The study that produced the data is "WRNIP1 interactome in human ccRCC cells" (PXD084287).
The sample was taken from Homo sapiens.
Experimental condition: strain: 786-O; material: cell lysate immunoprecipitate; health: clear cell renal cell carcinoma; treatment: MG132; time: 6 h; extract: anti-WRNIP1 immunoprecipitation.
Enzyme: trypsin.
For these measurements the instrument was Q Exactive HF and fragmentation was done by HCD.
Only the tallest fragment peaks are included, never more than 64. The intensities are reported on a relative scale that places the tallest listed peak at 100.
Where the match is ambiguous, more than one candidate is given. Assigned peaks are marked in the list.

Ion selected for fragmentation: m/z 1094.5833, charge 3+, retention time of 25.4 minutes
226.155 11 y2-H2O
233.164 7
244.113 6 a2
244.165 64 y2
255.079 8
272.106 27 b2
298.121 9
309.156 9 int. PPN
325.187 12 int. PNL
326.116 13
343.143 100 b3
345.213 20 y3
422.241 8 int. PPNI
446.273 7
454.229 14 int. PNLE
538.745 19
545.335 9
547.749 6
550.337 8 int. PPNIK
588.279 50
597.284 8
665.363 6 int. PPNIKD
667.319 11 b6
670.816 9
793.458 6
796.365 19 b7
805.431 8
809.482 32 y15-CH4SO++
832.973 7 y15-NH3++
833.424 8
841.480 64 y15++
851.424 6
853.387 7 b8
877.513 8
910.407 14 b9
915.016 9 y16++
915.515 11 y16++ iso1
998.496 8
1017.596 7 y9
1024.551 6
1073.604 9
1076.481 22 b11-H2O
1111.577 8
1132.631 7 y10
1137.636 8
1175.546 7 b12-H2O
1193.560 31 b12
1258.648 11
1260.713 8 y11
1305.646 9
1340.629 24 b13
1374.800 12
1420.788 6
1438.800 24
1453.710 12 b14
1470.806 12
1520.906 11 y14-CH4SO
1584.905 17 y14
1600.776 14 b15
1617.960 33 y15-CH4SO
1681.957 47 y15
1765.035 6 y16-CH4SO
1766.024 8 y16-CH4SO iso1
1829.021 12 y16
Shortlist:
* C[Propionamide]PAPNLEGGPSVFIFPPNIKDVLM[Oxidation]ISLTPK 0.60
* PC[Propionamide]APNLEGGPSVFIFPPNIKDVLM[Oxidation]ISLTPK 0.10
* anything else 0.30
Observed mass: 3280.728 Da